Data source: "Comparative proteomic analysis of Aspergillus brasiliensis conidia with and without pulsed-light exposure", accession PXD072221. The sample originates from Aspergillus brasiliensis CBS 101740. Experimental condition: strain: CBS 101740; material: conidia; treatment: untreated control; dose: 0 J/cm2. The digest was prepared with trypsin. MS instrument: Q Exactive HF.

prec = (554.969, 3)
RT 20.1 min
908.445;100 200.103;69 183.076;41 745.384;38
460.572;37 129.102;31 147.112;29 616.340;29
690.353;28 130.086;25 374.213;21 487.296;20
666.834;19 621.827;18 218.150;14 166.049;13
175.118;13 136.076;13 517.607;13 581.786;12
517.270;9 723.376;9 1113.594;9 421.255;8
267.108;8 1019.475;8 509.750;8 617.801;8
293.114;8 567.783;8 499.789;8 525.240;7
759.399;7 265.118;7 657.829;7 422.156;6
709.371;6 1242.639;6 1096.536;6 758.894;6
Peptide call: LGIHEDAQNRPTLAK
Est. probability: 0.99
Mods: none
Molecular formula: C71H119N23O23
Theoretical neutral mass: 1661.8849 Da
Intensity explained: 40%
Cleavages seen: 9 of 14
Source protein: Histidine kinase/HSP90-like ATPase domain-containing protein (ASPBRDRAFT_131464, A0A1L9UCE4)
Location: 421-435
Protein's organism: Aspergillus brasiliensis
Stretches of unproven order: G2-I3, A7-R10, P11-T12
Ion assignments:
460.572 → y12^3
129.102 → y1-H2O
147.112 → y1
690.353 → y12^2
130.086 → y1-NH3
666.834 → b12^2
621.827 → y11^2
218.150 → y2
517.607 → y14^3+i
517.270 → y14^3
723.376 → b13^2
1113.594 → y10
421.255 → b4
567.783 → b10^2
499.789 → y9^2
759.399 → b14^2+i
657.829 → b12-H2O^2
1242.639 → y11
758.894 → b14^2